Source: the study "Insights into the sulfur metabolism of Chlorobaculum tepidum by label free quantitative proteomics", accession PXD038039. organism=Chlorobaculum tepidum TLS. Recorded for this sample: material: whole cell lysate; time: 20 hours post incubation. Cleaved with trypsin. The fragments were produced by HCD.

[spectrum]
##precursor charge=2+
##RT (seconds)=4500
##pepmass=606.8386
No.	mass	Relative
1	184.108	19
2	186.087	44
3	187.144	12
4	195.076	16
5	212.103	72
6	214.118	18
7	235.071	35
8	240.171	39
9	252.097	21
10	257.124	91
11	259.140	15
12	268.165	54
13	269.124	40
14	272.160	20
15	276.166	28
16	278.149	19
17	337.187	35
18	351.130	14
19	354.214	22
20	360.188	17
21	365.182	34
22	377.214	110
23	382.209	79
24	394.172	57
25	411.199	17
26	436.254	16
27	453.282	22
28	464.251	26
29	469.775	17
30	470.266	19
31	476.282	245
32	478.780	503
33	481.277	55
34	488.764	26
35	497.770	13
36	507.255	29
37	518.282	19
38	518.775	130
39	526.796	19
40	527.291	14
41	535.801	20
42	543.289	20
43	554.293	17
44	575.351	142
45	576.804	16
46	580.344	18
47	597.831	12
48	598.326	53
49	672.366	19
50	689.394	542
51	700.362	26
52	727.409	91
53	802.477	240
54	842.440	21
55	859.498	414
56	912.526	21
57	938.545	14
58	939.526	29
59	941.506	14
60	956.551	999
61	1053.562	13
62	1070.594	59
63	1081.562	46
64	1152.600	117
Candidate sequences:
  AANPGINVVTTR [99%]
PTMs: none; Chemical formula: C51H89N17O17; Theoretical neutral mass: 1211.6622 Da; Backbone bonds with an ion: 9 of 11; Source protein: Putative pyrophosphorylase ModD (modD, Q8KF78); Residues: 120-131; Species: Chlorobaculum tepidum; Residues whose order the peaks leave open: T11-R12
Fragment matches: y2 +TR (276.166), y3 +T (377.214), y4 +V (476.282), y5 +V (575.351), y6 +N (689.394), y7 +I (802.477), y8 +G (859.498), y9 +P (956.551), y9^2+ (478.780), y10 +N (1070.594), y10^2+ (535.801), b3 +AAN (257.124), b5 +PG (411.199), y2-NH3 (259.140), y3-NH3 (360.188), y6-NH3 (672.366), y9-H2O (938.545), y9-NH3 (939.526), y9-H2O^2+ (469.775), y9-NH3^2+ (470.266), y10-NH3 (1053.562), y10-H2O^2+ (526.796), y10-NH3^2+ (527.291), b5-NH3 (394.172), b6-NH3 (507.255), precursor-H2O^2+ (597.831), precursor-NH3^2+ (598.326), internal NP-CO (184.108), internal AN (186.087), internal NP (212.103), internal NV (214.118), internal PGI (268.165), internal NPG (269.124), internal NPGI (382.209), internal PGINV (481.277), internal PGINVV (580.344)
Apparently also in the isolation window: SAIVDPTPGVTR [z=2] - b3 (272.160), y7 (727.409), y8 (842.440), y9 (941.506)